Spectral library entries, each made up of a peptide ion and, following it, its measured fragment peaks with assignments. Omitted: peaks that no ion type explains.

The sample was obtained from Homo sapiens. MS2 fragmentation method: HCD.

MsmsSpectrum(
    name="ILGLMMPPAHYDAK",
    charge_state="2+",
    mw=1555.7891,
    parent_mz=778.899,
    m_z=np.array([110.071, 129.102, 136.076, 171.112, 199.180, 217.136, 218.149, 227.174, 245.131, 284.196, 302.153, 369.286, 397.279, 403.209, 415.237, 433.193, 449.720, 496.237, 500.324, 515.239, 528.325, 633.299, 681.296, 801.386, 880.430, 898.439, 1011.465, 1029.477, 1160.519, 1330.615]),
    RelativeIntensity=np.array([86, 76, 60, 17, 224, 21, 68, 160, 31, 326, 135, 111, 28, 24, 107, 72, 27, 21, 21, 29, 25, 90, 136, 112, 81, 1000, 24, 212, 145, 134]),
    assignment=["imm(H)", "y1-H2O", "imm(Y)", "int LG", "a2", "int LM-CO", "y2", "b2", "int LM", "b3", "int GLM", "a4", "b4", "int PPAH", "int LGLM", "int GLMM", "y8++", "y4", "a5", "y9++", "b5", "y5", "int PPAHYD", "y7", "y8-H2O", "y8", "y9-H2O", "y9", "y10", "y12"]
)
How sure: 0.99

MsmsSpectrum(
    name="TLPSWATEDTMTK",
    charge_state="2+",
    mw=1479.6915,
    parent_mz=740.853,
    m_z=np.array([129.102, 130.086, 147.113, 159.092, 187.144, 215.139, 248.161, 353.160, 371.173, 480.250, 595.280, 624.784, 633.788, 825.365, 896.404, 1082.480, 1169.510, 1266.568]),
    RelativeIntensity=np.array([244, 93, 196, 375, 1000, 406, 127, 114, 77, 144, 69, 158, 683, 292, 299, 276, 170, 155]),
    assignment=["y1-H2O", "y1-NH3", "y1", "imm(W)", "a2", "b2", "y2", "int PSW-H2O", "int PSW", "y4", "y5", "y11-H2O++", "y11++", "y7", "y8", "y9", "y10", "y11"]
)
How sure: 0.99

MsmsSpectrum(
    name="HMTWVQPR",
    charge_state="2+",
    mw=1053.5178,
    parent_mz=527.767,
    m_z=np.array([84.044, 101.071, 104.053, 110.071, 159.091, 175.118, 241.111, 255.144, 269.106, 272.171, 288.133, 370.154, 383.203, 400.229, 450.231, 499.297, 518.762, 519.255, 685.377, 768.409, 786.424, 917.465]),
    RelativeIntensity=np.array([18, 70, 15, 1000, 18, 56, 124, 60, 542, 86, 40, 25, 20, 22, 15, 60, 96, 67, 145, 60, 622, 370]),
    assignment=["imm(Q-NH3)", "imm(Q)", "imm(M)", "imm(H)", "imm(W)", "y1", "a2", "y2-NH3", "b2", "y2", "int TW", "b3", "y3-NH3", "y3", "y7-H2O++", "y4", "p-H2O++", "p-NH3++", "y5", "y6-H2O", "y6", "y7"]
)
How sure: 0.99